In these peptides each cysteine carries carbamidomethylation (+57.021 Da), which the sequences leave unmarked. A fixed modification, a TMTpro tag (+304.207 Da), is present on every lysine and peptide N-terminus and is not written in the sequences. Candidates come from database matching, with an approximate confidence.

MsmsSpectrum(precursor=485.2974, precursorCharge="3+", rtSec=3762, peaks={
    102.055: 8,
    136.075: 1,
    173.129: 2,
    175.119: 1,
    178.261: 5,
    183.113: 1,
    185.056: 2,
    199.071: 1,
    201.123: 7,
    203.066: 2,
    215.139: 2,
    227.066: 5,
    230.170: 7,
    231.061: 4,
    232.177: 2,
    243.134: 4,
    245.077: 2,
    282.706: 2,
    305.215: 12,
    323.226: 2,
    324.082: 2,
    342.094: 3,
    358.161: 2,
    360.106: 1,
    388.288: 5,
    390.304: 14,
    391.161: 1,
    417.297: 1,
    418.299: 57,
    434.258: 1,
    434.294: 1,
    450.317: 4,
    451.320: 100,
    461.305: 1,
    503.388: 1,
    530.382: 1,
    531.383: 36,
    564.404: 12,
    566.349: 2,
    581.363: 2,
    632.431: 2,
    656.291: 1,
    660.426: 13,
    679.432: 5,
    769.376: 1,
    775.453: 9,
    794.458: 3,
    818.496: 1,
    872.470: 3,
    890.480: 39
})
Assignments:
  102.06 imm. E
  203.07 int(DD-CO)
  215.14 int(LE-CO)
  227.07 int(ED-H2O)
  231.06 int(DD)
  243.13 int(LE)
  245.08 int(ED)
  282.71 y2++
  305.22 cleaved tag
  342.09 int(EDD-H2O)
  358.16 int(LED)
  360.11 int(EDD)
  390.30 a1+
  418.30 b1+
  434.29 y1-NH3+
  451.32 y1+
  503.39 a2+
  531.38 b2+
  564.40 y2+
  632.43 a3+
  660.43 b3+
  679.43 y3+
  775.45 b4+
  794.46 y4+
  872.47 b5-H2O+
  890.48 b5+
Best match: ILEDDLK - 0.99
PTMs: only the fixed ones
Monoisotopic mass: 1452.8685 Da
Explained intensity: 86%
Bond coverage: 6 of 6
Protein: ATP-binding cassette sub-family E member 1 (Abce1, P61222)
Residues: 159-165
Protein's organism: Mus musculus
Order not shown by the fragments: none

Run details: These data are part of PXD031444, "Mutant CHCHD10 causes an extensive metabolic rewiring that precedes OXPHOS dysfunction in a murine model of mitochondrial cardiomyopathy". Organism of origin: Mus musculus. The proteins underwent trypsin digestion. Fragmentation: HCD; instrument: Orbitrap Fusion Lumos.